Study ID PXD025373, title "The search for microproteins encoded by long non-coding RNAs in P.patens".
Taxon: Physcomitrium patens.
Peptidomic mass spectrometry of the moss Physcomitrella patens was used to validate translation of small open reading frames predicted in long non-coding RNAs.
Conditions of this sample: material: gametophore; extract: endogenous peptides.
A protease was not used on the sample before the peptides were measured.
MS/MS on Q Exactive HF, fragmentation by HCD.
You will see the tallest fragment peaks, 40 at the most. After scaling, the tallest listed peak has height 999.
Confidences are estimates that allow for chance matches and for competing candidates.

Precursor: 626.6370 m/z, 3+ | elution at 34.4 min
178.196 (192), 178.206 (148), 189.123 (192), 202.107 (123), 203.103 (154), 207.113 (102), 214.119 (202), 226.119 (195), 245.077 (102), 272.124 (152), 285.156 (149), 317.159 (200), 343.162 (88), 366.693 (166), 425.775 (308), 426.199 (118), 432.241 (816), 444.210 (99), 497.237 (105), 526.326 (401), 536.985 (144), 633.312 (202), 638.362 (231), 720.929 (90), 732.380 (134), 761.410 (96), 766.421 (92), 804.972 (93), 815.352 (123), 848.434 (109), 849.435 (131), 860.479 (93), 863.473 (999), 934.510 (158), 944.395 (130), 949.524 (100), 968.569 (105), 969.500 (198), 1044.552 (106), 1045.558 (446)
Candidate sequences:
- AAEATAGQDEAPQGNVHVL (prob. 0.90)
Monoisotopic mass: 1876.8915 Da
Matched intensity: 49%
Protein match: Uncharacterized protein (LOC112283607, A0A2K1KEH9)
Protein positions: 69-87
Protein's organism: Physcomitrium patens
Precursor neutral mass: 1876.889 Da
Order taken from the database: A1-E3, A6-D9, G14-L19
Ion assignments: 638.362: y6; 766.421: y7; 863.473: y8; 432.241: y8^2+; 934.510: y9; 272.124: b3; 343.162: b4; 444.210: b5; 815.352: b9; 944.395: b10; 426.199: b5-18; 497.237: b6-18; 214.119: internal NV; 226.119: internal PQ; 245.077: internal DE; 633.312: internal PQGNVH